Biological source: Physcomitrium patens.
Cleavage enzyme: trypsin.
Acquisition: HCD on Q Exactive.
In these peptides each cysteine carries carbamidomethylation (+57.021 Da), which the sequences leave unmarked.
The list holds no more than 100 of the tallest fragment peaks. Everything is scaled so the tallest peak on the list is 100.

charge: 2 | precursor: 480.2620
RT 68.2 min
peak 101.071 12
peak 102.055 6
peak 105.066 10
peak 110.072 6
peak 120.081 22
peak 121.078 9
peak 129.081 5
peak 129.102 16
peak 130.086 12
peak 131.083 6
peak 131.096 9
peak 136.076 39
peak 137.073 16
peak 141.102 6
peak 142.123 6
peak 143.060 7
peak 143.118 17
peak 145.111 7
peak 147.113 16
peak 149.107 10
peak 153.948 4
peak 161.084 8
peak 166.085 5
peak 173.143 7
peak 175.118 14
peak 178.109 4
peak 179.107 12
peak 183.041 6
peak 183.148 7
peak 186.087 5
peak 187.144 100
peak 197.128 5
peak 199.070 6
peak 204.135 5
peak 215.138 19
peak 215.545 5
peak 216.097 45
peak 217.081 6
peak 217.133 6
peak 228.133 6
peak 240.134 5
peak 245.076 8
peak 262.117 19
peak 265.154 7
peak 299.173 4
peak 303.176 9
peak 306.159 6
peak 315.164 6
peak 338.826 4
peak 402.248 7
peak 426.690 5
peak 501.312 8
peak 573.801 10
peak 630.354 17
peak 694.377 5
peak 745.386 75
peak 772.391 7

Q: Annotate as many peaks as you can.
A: [(175.12, "y1"), (303.18, "y2"), (402.25, "y3"), (501.31, "y4"), (630.35, "y5"), (745.39, "y6"), (215.14, "b2"), (197.13, "b2-H2O"), (187.14, "a2"), (101.07, "immonium Q"), (102.06, "immonium E")]

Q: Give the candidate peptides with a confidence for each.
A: TLDEVVQR, very high, 99%